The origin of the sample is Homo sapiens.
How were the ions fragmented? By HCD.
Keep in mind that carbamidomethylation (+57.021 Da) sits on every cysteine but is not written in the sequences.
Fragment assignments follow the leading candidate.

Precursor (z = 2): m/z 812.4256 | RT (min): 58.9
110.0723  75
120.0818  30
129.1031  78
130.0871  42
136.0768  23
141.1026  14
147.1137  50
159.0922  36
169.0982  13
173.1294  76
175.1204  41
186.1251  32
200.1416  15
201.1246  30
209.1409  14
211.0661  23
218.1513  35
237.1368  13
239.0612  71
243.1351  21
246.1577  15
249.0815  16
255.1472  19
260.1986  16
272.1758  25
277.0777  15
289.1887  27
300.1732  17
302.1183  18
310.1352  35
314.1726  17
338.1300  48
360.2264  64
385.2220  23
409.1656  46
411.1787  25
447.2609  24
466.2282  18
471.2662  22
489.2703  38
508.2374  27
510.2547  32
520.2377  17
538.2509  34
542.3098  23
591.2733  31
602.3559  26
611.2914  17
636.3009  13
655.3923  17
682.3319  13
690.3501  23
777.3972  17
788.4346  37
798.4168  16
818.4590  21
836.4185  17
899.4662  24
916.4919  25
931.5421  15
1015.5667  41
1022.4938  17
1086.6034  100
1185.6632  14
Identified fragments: 147.11 y1 +K, 218.15 y2 +A, 289.19 y3 +A, 360.23 y4 +A, 489.27 y5 +E, 602.36 y6 +L, 788.43 y7 +W, 916.49 y8 +Q, 1015.57 y9 +V, 1086.60 y10 +A, 1185.66 y11 +V, 302.12 b2 +(ac)-VC, 538.25 b4 +HV, 836.42 b7 +AVQ, 1022.49 b8 +W, 129.10 y1-H2O, 130.09 y1-NH3, 200.14 y2-H2O, 201.12 y2-NH3, 899.47 y8-NH3, 520.24 b4-H2O, 591.27 b5-H2O, 690.35 b6-H2O, 411.18 a3, 510.25 a4, 209.14 internal HV-CO, 237.14 internal HV, 243.14 internal LE, 272.18 internal WL-CO, 300.17 internal WL, 314.17 internal LEA, 110.07 imm. H, 159.09 imm. W
Peptide call: (ac)-VCHVAVQWLEAAAK (0.99)
Elemental formula: C73H114N20O20S
Calculated mass: 1622.8239 Da
Cleavages seen: 12 of 13
Taxon: Homo sapiens
Measured neutral mass: 1622.837 Da
Order not shown by the fragments: V1-C2